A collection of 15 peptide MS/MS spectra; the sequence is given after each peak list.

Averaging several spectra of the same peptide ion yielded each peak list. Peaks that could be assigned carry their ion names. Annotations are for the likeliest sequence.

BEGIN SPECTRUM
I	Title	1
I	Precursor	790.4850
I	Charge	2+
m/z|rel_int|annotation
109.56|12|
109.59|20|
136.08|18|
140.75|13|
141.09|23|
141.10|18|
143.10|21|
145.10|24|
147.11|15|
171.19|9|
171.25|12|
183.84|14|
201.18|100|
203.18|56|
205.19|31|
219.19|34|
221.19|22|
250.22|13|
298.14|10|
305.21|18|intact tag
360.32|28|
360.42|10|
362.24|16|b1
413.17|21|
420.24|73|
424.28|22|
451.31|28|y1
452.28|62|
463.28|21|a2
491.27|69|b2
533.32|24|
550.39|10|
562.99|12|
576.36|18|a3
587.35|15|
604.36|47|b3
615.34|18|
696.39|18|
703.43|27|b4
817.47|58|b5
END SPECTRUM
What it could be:
1) [iTRAQ8plex]-GEIVNIAQK[iTRAQ8plex] 99%

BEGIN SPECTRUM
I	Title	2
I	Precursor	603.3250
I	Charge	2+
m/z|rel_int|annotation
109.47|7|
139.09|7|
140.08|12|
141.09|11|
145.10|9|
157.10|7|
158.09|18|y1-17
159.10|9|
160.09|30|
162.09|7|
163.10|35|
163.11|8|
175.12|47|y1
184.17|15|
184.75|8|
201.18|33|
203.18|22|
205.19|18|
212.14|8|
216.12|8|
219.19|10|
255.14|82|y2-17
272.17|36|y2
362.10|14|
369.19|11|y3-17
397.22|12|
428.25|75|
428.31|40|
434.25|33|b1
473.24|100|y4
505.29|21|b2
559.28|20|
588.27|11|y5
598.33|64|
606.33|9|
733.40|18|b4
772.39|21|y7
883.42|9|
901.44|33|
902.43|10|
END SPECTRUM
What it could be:
1) [iTRAQ8plex]-EALDSNPR 99%

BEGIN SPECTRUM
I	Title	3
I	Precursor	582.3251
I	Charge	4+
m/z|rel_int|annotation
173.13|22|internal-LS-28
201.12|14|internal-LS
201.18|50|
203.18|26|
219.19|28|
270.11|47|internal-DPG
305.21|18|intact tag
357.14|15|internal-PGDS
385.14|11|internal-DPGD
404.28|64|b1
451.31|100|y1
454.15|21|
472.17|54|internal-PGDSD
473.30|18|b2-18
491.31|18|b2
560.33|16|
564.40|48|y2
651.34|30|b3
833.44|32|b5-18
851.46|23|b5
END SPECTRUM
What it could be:
1) [iTRAQ8plex]-VSC[Carbamidomethyl]LSIVDPGDSDIIK[iTRAQ8plex] 90%

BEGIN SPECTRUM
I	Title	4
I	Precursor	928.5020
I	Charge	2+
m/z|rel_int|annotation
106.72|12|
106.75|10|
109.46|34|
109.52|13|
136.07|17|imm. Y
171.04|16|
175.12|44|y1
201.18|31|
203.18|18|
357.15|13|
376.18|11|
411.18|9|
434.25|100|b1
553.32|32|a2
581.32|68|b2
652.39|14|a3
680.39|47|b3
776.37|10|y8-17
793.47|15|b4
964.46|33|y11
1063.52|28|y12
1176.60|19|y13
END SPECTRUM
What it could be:
1) [iTRAQ8plex]-EFVIVGGGNAAGYAAR 90%

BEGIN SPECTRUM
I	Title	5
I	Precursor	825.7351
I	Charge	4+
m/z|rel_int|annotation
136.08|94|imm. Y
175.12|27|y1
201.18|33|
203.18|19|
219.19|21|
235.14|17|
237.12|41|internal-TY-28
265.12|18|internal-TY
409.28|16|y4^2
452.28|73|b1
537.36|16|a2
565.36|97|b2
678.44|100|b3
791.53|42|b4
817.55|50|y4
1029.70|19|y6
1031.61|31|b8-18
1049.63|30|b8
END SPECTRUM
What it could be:
1) [iTRAQ8plex]-FLILGGGSLLTYVSANSTGDVLPIK[iTRAQ8plex]R 90%

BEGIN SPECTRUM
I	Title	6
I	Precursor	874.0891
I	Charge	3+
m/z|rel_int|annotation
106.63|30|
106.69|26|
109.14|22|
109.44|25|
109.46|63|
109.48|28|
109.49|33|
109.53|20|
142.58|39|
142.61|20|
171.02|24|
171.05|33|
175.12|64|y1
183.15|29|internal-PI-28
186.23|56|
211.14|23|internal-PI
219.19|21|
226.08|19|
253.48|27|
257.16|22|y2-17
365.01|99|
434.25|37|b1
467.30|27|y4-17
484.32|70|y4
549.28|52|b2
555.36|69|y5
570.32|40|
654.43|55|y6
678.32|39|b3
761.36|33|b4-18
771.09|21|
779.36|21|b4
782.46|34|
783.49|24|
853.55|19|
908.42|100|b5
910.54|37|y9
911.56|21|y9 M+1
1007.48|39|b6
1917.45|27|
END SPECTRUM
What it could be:
1) [iTRAQ8plex]-EDETEVNEDEDTGAQVAPIVR 99%

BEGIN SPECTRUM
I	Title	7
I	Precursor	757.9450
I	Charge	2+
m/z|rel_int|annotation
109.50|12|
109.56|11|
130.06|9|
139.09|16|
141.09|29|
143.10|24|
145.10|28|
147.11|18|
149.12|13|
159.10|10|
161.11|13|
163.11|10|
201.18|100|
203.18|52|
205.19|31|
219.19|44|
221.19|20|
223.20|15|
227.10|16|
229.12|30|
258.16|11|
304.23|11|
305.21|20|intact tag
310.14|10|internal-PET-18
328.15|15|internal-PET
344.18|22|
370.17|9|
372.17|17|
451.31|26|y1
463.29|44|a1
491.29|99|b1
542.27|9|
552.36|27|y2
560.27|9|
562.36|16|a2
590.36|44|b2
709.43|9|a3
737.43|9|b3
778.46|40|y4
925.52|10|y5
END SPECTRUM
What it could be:
1) [iTRAQ8plex]-WVFPETK[iTRAQ8plex] 99%

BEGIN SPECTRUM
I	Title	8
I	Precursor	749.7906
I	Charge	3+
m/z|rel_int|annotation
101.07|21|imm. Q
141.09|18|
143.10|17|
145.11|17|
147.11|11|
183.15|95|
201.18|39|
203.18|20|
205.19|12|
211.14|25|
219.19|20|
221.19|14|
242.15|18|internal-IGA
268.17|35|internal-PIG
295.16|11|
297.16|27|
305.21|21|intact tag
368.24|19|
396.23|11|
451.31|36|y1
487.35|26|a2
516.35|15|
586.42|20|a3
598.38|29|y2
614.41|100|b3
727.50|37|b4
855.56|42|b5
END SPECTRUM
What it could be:
1) [iTRAQ8plex]-PLVLQIPIGAEDVFK[iTRAQ8plex] 90%

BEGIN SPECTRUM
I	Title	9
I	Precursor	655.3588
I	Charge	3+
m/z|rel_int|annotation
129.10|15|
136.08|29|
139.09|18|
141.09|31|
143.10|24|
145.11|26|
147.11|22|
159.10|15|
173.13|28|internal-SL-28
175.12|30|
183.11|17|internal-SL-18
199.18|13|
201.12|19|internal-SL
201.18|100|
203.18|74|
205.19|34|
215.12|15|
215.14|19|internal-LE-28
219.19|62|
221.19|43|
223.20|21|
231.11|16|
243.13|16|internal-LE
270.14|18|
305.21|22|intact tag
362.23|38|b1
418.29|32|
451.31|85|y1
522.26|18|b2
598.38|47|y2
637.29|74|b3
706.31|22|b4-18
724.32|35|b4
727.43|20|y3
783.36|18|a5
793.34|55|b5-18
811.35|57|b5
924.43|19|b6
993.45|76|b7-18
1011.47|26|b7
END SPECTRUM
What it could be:
1) [iTRAQ8plex]-GC[Carbamidomethyl]DSSLSILEFK[iTRAQ8plex] 99%

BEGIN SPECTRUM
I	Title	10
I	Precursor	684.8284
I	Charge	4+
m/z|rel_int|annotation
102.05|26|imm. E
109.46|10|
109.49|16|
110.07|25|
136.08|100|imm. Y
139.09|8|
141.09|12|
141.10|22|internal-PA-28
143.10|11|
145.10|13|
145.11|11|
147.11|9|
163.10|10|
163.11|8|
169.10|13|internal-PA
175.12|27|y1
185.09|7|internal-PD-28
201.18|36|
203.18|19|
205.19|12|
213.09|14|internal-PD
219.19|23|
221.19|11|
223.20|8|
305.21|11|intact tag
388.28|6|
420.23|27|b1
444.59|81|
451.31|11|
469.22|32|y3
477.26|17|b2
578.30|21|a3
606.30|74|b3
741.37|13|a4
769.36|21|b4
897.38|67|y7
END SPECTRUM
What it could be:
1) [iTRAQ8plex]-DGEYEPAEK[iTRAQ8plex]PDPDTDYMR 90%

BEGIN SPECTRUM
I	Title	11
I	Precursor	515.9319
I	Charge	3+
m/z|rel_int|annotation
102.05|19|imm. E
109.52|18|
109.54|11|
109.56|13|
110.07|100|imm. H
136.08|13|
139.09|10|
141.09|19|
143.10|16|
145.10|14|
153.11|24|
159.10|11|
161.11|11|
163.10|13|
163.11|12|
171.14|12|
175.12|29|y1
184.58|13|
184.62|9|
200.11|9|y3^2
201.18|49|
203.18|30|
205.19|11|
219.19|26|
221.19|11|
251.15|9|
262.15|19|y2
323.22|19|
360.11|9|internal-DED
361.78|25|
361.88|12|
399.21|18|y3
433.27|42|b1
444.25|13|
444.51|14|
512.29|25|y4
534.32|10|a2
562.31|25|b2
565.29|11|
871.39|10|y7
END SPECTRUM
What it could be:
1) [iTRAQ8plex]-QEIDEDLHSR 99%

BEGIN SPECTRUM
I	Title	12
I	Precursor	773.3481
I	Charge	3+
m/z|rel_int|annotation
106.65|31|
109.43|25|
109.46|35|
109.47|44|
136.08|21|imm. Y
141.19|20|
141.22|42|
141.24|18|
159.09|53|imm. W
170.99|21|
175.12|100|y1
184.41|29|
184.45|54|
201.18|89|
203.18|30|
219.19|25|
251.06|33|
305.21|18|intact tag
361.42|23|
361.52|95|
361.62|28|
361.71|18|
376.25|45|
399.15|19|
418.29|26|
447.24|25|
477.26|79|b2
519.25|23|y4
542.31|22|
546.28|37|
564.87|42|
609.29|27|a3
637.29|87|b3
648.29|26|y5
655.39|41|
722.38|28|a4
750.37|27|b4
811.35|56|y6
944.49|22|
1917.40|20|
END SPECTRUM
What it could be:
1) [iTRAQ8plex]-GDC[Carbamidomethyl]IVDGGNEWYENTER 90%

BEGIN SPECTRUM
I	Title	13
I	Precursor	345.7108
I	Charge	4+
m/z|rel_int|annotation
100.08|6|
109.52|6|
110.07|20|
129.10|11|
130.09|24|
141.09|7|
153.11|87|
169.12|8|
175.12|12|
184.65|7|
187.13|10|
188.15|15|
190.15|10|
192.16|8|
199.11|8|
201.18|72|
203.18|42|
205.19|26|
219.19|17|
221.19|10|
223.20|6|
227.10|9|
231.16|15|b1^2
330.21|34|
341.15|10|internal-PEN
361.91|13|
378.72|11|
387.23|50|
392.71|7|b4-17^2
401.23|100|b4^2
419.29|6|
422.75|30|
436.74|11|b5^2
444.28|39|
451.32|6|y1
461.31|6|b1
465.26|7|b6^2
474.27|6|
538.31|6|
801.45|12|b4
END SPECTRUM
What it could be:
1) [iTRAQ8plex]-RPENAGK[iTRAQ8plex] 98%

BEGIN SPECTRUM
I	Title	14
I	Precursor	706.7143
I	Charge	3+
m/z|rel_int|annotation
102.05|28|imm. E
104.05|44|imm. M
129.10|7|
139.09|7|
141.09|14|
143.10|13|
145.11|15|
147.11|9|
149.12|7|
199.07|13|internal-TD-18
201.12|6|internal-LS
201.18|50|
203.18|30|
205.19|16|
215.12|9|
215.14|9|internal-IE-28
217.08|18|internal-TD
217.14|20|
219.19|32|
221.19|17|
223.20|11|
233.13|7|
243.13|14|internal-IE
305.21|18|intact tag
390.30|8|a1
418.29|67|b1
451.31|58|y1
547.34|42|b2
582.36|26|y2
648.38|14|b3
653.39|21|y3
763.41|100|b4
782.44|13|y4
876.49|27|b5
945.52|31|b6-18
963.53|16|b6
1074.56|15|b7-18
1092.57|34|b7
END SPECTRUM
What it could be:
1) [iTRAQ8plex]-IETDLSEMIEAMK[iTRAQ8plex] 99%

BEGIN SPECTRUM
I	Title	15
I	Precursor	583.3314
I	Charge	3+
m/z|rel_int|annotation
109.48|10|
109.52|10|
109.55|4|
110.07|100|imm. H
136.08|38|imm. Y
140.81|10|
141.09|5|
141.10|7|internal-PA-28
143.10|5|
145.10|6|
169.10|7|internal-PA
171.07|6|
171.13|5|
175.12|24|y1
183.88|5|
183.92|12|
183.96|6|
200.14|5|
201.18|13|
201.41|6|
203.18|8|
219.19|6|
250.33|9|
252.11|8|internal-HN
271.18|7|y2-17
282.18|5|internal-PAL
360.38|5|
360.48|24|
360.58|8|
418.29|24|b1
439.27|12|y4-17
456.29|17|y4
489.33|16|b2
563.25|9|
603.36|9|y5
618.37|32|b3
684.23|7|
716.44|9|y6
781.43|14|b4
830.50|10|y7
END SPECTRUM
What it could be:
1) [iTRAQ8plex]-LAEYHNLFPALR 99%

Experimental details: The sample was obtained from Arabidopsis thaliana. The spectra were recorded with HCD fragmentation.